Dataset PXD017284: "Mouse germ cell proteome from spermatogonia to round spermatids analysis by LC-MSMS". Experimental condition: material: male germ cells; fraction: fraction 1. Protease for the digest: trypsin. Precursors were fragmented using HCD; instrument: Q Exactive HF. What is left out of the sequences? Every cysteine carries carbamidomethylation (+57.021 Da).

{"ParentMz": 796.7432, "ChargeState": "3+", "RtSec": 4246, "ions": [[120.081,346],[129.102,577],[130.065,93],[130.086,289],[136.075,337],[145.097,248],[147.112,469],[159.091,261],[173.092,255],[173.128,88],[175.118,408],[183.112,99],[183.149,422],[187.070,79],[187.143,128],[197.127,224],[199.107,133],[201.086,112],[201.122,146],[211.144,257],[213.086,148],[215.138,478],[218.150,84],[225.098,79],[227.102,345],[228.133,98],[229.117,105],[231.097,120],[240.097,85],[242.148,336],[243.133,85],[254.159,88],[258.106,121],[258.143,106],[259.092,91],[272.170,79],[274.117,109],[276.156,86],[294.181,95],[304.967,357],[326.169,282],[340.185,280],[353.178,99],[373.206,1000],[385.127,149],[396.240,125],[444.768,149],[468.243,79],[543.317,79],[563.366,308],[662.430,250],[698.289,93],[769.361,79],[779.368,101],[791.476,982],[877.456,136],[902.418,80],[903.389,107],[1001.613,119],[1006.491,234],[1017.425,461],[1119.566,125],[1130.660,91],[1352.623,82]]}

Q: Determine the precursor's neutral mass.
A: Subtract 1.00728 from the m/z and multiply the result by 3: 2387.208 Da.

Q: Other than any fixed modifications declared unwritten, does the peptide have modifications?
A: No.

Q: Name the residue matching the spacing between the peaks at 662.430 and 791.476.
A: The residue matching the gap of 129.046 is glutamate (E), residue mass 129.043.

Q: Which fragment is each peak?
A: {"373.206": "y3", "791.476": "b7", "129.102": "y1-H2O", "147.112": "y1", "1017.425": "y9", "563.366": "b5", "130.086": "y1-NH3", "326.169": "int VEP", "340.185": "int EPL", "662.430": "b6", "444.768": "b8 2+", "396.240": "b7 2+", "1001.613": "b9", "258.143": "y2-H2O", "1130.660": "b10", "254.159": "b2", "276.156": "y2", "902.418": "y8", "769.361": "y7-H2O", "543.317": "y5", "468.243": "int PLEQ"}

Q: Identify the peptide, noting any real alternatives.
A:
1. PRPVIVEPLEQLDDEDGLPEK [0.99]

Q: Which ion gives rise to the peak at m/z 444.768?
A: m/z 444.768, ion b8 2+, the first 8 residues (PRPVIVEP), charge 2+.